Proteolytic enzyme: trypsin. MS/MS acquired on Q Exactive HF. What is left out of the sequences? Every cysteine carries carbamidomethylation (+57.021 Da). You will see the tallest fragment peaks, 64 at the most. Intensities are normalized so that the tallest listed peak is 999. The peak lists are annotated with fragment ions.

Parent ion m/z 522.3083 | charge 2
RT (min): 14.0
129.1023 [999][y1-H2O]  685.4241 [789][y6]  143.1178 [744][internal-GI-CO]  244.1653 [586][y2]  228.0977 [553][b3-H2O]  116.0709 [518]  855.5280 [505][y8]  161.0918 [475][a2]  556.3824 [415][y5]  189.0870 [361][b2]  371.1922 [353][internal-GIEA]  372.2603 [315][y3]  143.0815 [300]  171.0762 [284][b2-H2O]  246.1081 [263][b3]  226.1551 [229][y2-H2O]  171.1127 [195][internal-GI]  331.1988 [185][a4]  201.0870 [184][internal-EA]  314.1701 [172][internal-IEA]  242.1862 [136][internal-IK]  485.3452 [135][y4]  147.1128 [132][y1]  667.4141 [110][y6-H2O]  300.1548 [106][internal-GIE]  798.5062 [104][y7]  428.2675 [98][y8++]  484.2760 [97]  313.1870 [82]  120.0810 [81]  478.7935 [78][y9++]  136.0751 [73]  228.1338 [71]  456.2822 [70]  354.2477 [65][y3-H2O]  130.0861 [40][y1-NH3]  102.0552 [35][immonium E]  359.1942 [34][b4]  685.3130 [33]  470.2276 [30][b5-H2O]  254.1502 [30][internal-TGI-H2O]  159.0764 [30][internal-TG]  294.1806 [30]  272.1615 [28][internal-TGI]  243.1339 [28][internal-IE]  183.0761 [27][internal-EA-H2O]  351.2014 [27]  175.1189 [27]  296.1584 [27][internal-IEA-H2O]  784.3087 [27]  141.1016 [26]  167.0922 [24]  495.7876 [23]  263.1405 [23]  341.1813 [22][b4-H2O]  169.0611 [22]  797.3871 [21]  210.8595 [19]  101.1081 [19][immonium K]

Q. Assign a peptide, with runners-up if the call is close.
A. STGIEAIKPK - 99%

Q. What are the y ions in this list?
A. y1, y2, y3, y4, y5, y6, y7, y8 and y9.

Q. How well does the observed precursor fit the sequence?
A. m/z calculated: 522.3084. Resulting error: -0.2 ppm.